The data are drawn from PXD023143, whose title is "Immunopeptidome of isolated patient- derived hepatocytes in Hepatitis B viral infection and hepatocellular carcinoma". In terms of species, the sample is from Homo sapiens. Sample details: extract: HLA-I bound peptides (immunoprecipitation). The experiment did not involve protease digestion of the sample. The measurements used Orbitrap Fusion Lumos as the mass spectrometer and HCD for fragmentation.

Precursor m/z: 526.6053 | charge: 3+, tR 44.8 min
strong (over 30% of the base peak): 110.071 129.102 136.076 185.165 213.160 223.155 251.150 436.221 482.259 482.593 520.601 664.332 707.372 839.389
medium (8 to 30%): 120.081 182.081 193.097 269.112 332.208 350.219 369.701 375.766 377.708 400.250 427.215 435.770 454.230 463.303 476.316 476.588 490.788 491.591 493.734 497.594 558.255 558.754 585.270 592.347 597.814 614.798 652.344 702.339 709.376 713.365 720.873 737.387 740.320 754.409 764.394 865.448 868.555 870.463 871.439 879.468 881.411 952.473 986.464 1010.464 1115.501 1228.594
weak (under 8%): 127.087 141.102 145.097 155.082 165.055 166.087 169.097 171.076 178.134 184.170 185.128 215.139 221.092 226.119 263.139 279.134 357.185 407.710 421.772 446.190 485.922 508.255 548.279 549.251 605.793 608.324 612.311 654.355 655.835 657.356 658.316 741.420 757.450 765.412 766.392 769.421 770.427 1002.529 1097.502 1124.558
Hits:
  HIVLEDGTKMKGYS, 99%
Error: +1.4 ppm; Intensity explained: 54%; Backbone bonds with an ion: 11 of 13; Organism: Homo sapiens; Precursor neutral mass: 1576.794 Da
Annotation: 269.112 is y2 +YS; 454.230 is y4 +KG; 585.270 is y5 +M; 713.365 is y6 +K; 357.185 is y6(2+); 407.710 is y7(2+) +T; 871.439 is y8 +G; 436.221 is y8(2+); 986.464 is y9 +D; 493.734 is y9(2+); 1115.501 is y10 +E; 558.255 is y10(2+); 1228.594 is y11 +L; 614.798 is y11(2+); 664.332 is y12(2+) +V; 720.873 is y13(2+) +I; 251.150 is b2 +HI; 350.219 is b3 +V; 463.303 is b4 +L; 592.347 is b5 +E; 707.372 is b6 +D; 764.394 is b7 +G; 865.448 is b8 +T; 427.215 is y8-H2O(2+); 1097.502 is y10-H2O; 549.251 is y10-H2O(2+); 605.793 is y11-H2O(2+); 332.208 is b3-H2O; 223.155 is a2; 520.601 is prec-H2O(3+); 185.165 is internal-IV-CO; 193.097 is internal-GY-CO; 213.160 is internal-IV; 221.092 is internal-GY; 110.071 is immonium H; 136.076 is immonium Y; 558.754 is y10(2+)+i